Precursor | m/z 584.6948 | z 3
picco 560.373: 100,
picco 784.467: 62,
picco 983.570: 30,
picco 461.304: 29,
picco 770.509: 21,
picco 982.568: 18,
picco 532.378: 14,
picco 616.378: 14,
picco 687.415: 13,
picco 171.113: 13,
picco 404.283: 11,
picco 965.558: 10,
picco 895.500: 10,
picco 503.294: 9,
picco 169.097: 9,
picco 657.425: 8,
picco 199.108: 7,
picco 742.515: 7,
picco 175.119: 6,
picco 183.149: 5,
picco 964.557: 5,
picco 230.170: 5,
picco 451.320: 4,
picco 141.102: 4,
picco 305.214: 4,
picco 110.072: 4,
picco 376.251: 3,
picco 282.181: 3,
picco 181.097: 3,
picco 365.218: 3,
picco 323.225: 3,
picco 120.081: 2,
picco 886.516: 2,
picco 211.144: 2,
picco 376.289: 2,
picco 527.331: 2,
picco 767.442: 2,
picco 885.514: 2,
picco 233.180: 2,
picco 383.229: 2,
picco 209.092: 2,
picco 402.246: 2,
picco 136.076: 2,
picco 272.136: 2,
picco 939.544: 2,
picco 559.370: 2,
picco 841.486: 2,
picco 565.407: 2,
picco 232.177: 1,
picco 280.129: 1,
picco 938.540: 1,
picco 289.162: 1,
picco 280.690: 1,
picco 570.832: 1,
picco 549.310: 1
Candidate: [TMTpro]-VGVPIPTPALTINR (prob. 0.99)
Monoisotopic mass: 1751.0630 Da; Intensity explained: 80%; Protein match: 3-ketoacyl-CoA thiolase, mitochondrial (ACAA2, A0A9F2QY39); Species: Python bivittatus; Observed mass: 1751.063 Da
Peak annotations: 560.373 = b3, 784.467 = y7, 461.304 = b2, 770.509 = b5, 982.568 = y9, 532.378 = a3, 616.378 = y5, 687.415 = y6, 171.113 = internal PT-CO, 404.283 = b1, 503.294 = y4, 169.097 = internal PA, 657.425 = b4, 199.108 = internal PT, 742.515 = a5, 175.119 = y1, 183.149 = internal PI-CO, 964.557 = y9-H2O, 141.102 = internal PA-CO, 305.214 = tag ion, 282.181 = internal PAL, 181.097 = internal PT-H2O, 211.144 = internal PI, 376.289 = a1, 767.442 = y7-NH3, 885.514 = y8, 383.229 = internal TPAL, 402.246 = y3, 272.136 = y2-NH3, 289.162 = y2

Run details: This sample is of Python bivittatus origin. Experimental condition: material: heart ventricle tissue; mixed: pooled feeding timepoints (TMT multiplex). Protein digestion was performed with trypsin. Data acquired on Q Exactive HF-X. Peaks come from MaxQuant's processed lists, in which most multiply charged fragments are given as 1+.